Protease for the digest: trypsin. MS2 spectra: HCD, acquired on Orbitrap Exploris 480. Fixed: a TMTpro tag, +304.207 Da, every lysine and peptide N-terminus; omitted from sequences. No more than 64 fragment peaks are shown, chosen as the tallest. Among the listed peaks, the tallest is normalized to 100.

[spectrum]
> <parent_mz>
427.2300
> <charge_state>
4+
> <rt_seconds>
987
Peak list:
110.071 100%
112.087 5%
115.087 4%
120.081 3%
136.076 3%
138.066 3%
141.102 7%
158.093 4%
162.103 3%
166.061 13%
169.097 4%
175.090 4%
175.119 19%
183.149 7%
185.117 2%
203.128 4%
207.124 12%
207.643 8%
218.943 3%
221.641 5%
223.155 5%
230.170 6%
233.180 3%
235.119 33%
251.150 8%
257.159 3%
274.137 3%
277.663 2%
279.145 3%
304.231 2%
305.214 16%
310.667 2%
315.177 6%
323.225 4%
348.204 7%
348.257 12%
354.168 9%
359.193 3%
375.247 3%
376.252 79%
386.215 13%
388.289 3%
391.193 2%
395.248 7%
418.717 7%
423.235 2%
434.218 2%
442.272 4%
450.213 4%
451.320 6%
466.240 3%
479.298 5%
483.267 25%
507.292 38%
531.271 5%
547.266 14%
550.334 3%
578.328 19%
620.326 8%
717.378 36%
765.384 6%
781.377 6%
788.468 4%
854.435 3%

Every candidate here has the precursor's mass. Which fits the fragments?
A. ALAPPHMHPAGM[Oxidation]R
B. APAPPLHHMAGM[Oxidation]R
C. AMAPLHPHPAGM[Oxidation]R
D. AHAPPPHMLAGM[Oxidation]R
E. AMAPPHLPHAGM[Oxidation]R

Chosen: C (AMAPLHPHPAGM[Oxidation]R).

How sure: 99%
Labelled peaks: 175.119 is y1+ | 450.213 is y4+ | 547.266 is y5+ | 274.137 is y5++ | 781.377 is y7+ | 391.193 is y7++ | 376.252 is b1+ | 507.292 is b2+ | 578.328 is b3+ | 788.468 is b5+ | 158.093 is y1-NH3+ | 315.177 is y3-CH4SO+ | 386.215 is y4-CH4SO+ | 483.267 is y5-CH4SO+ | 620.326 is y6-CH4SO+ | 717.378 is y7-CH4SO+ | 359.193 is y7-CH4SO++ | 854.435 is y8-CH4SO+ | 348.257 is a1+ | 479.298 is a2+ | 550.334 is a3+ | 141.102 is int. AP-CO | 169.097 is int. AP | 207.124 is int. HP-CO | 223.155 is int. LH-CO | 235.119 is int. HP | 251.150 is int. LH | 348.204 is int. PLH | 110.071 is imm. H | 112.087 is imm. R-NH3 | 305.214 is cleaved tag